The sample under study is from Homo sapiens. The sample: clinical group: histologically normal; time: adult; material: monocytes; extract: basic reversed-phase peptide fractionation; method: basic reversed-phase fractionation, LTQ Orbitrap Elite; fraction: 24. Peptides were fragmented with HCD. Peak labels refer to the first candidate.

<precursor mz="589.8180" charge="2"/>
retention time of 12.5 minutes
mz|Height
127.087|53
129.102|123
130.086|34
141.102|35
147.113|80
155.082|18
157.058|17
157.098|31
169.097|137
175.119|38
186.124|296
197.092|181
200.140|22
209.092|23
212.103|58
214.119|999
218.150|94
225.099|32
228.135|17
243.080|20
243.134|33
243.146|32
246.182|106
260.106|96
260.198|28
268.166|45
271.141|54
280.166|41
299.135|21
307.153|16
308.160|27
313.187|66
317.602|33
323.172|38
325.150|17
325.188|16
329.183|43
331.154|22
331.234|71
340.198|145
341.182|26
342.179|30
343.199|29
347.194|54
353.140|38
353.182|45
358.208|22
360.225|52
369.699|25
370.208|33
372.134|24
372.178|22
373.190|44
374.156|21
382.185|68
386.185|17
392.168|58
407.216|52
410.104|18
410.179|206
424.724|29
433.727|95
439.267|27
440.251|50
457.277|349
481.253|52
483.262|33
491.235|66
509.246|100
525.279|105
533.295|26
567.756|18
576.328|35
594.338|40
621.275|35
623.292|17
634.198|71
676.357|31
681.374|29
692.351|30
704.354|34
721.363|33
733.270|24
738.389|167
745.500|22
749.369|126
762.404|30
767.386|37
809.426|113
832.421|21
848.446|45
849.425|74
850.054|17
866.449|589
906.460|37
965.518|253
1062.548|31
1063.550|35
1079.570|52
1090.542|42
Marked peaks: 246.182 [y2], 360.225 [y3], 457.277 [y4], 594.338 [y5], 681.374 [y6], 738.389 [y7], 369.699 [y7++], 809.426 [y8], 866.449 [y9], 433.727 [y9++], 965.518 [y10], 483.262 [y10++], 1079.570 [y11], 214.119 [b2], 313.187 [b3], 370.208 [b4], 343.199 [y3-NH3], 439.267 [y4-H2O], 440.251 [y4-NH3], 721.363 [y7-NH3], 848.446 [y9-H2O], 849.425 [y9-NH3], 424.724 [y9-H2O++], 197.092 [b2-NH3], 353.182 [b4-NH3], 704.354 [b8-H2O], 186.124 [a2], 129.102 [int(VG-CO)], 157.098 [int(VG)], 212.103 [int(PN)], 225.099 [int(SH)], 228.135 [int(VGA)], 243.146 [int(NK)], 271.141 [int(NVG)], 340.198 [int(PNK)], 342.179 [int(NVGA)]
Best match: VNVGAGSHPNKV
Est. probability: 99%
Other possibilities: none found
Chemical formula: C50H83N17O16
Protein: Filamin-A (FLNA, P21333)
Order taken from the database: K11-V12